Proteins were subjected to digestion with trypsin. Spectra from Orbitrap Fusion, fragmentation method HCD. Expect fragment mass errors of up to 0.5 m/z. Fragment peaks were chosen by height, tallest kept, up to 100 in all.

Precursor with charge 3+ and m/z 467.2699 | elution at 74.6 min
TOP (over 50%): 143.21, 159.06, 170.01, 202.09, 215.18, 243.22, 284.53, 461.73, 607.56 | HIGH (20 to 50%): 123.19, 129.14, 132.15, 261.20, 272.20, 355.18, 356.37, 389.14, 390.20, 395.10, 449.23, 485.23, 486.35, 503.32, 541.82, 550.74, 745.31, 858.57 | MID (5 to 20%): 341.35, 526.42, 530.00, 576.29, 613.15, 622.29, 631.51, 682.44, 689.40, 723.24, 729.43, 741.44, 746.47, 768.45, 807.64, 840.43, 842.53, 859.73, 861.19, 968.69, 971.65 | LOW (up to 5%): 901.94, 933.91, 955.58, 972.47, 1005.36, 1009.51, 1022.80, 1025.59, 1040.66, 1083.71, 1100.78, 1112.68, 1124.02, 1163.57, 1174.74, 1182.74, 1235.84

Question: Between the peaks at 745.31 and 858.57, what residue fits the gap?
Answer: They sit 113.26 apart, and that matches leucine or isoleucine (L/I) (residue mass 113.08).

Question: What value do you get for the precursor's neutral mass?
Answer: 1398.788 Da; that is (m/z − 1.00728) times 3.

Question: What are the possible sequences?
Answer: WLEILNKIENK
Confidence: confident, 99%
Also possible: -

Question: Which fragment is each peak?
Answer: 129.14 = y1-18; 159.06 = immonium W; 215.18 = b3^2; 261.20 = y2; 272.20 = a2; 390.20 = y3; 449.23 = b7^2; 486.35 = y8^2; 503.32 = y4; 541.82 = y9-18^2; 550.74 = y9^2; 607.56 = y10^2; 631.51 = y5; 745.31 = y6; 746.47 = y6 M+1; 858.57 = y7; 859.73 = y7 M+1; 971.65 = y8; 972.47 = y8 M+1; 1083.71 = y9-17; 1100.78 = y9; 1235.84 = b10-18